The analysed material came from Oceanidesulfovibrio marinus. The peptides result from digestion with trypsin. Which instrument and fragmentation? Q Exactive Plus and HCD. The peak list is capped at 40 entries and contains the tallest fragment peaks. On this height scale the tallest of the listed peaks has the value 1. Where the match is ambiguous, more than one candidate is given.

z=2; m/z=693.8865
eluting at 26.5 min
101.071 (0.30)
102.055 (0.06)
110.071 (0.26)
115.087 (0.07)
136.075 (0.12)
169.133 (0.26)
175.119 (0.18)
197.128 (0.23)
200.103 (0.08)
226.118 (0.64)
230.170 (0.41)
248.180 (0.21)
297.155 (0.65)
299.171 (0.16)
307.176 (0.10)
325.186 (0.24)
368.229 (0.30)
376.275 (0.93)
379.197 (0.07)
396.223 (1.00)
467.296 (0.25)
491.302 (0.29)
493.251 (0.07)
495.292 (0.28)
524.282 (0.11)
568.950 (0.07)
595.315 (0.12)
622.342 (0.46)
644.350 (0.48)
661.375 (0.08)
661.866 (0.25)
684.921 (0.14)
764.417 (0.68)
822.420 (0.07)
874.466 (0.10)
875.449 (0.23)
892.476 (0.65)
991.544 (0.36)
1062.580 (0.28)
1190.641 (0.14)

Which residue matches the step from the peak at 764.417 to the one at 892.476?
The observed gap, 128.059, agrees with the residue mass of glutamine (Q), 128.059.

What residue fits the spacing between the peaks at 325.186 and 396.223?
Subtraction gives 71.037, which matches the residue mass of alanine (A) (71.037).

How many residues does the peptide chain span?
A total of 11 residues.

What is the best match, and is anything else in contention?
VPQAVQAAMDK(+229.16)
ID confidence: 99%

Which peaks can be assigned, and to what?
101.07  imm. Q
169.13  a2
197.13  b2
200.10  internal QA
226.12  internal PQ
230.17  tag ion
297.16  internal PQA
299.17  internal QAV
307.18  b3-H2O
325.19  b3
368.23  a4
376.28  y1
379.20  b4-NH3
396.22  b4
467.30  a5
491.30  y2
495.29  b5
524.28  internal PQAVQ
595.32  internal PQAVQA
622.34  y3
644.35  y10++
764.42  y5
874.47  y6-H2O
875.45  y6-NH3
892.48  y6
991.54  y7
1062.58  y8
1190.64  y9

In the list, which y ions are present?
y1, y2, y3, y5, y6, y7, y8, y9 and y10.

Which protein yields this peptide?
Pyruvate:ferredoxin oxidoreductase (nifJ, A0ABX6NC80), residues 239 to 249.

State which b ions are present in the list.
b2, b3, b4 and b5.

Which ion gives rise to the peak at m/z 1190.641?
The identity of the m/z 1190.641 peak is y9: the last 9 residues (QAVQAAMDK), charge 1+.